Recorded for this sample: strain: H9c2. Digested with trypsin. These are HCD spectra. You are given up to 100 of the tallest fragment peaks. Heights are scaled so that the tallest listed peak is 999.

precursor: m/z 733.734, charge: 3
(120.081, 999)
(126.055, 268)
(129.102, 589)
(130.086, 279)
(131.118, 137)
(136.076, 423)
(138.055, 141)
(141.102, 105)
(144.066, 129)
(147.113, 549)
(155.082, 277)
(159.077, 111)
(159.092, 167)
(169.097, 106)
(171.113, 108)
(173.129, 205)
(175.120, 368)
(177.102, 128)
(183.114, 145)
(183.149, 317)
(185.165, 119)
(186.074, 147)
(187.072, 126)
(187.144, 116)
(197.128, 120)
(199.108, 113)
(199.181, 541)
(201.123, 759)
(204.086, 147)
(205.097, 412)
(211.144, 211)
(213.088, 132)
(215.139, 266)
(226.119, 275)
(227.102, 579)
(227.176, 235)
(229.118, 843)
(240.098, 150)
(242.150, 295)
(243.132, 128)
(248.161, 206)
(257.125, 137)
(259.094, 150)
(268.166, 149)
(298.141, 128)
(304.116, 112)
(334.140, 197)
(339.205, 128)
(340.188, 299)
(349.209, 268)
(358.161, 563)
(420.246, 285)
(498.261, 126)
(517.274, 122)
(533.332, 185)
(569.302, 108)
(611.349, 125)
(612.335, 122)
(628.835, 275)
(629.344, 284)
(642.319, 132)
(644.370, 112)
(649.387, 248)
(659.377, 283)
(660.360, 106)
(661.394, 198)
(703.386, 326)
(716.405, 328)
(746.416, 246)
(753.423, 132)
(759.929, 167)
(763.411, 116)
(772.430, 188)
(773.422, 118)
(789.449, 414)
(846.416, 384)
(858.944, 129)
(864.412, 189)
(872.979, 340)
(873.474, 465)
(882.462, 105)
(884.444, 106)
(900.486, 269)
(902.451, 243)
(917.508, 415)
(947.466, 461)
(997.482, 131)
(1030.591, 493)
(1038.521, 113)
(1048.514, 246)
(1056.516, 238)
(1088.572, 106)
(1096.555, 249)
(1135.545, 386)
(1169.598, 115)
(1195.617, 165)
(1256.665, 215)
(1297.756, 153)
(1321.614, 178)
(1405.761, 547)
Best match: LLSDTVASDPGILQQQLATTK (confidence 99%)
Modifications: none
Monoisotopic mass: 2198.1794 Da
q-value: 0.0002
Neutral mass: 2198.180 Da
Fragment annotation: 147.113 = y1 | 248.161 = y2 | 349.209 = y3 | 420.246 = y4 | 533.332 = y5 | 661.394 = y6 | 789.449 = y7 | 917.508 = y8 | 1030.591 = y9 | 1297.756 = y12 | 649.387 = y12++ | 227.176 = b2 | 629.344 = b6 | 902.451 = b9 | 1056.516 = b11 | 1169.598 = b12 | 129.102 = y1-H2O | 130.086 = y1-NH3 | 644.370 = y6-NH3 | 772.430 = y7-NH3 | 900.486 = y8-NH3 | 611.349 = b6-H2O | 884.444 = b9-H2O | 1038.521 = b11-H2O | 199.181 = a2 | 268.166 = internal PGI | 304.116 = internal SDT